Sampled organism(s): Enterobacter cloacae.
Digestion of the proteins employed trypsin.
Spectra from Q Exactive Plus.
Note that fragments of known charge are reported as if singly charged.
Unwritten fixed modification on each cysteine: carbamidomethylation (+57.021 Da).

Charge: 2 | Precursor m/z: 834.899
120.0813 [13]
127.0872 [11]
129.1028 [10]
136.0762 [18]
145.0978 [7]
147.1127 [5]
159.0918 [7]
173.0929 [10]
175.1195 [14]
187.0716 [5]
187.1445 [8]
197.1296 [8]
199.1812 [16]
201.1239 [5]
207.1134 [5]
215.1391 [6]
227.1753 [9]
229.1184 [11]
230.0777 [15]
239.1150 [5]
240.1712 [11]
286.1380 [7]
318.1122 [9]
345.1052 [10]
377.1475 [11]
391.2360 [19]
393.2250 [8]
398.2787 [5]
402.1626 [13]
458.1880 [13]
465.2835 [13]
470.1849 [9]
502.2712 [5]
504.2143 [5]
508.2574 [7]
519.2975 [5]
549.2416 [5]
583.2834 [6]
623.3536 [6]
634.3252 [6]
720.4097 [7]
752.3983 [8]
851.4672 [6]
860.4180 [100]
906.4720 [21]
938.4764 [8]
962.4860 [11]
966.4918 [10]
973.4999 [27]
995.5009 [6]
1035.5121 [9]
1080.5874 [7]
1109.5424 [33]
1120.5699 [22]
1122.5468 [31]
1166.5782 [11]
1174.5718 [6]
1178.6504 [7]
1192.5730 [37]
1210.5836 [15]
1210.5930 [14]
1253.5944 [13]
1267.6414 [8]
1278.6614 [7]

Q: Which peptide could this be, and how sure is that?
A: TANDFFIPEDQPFK
Probability: 0.99
Runners-up: none found

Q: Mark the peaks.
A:
147.1127  y1
391.2360  y3
519.2975  y4
634.3252  y5
860.4180  y7
973.4999  y8
1120.5699  y9
1267.6414  y10
173.0929  b2
402.1626  b4
129.1028  y1-H2O
502.2712  y4-NH3
145.0978  a2
377.1475  internal NDF
120.0813  imm(F)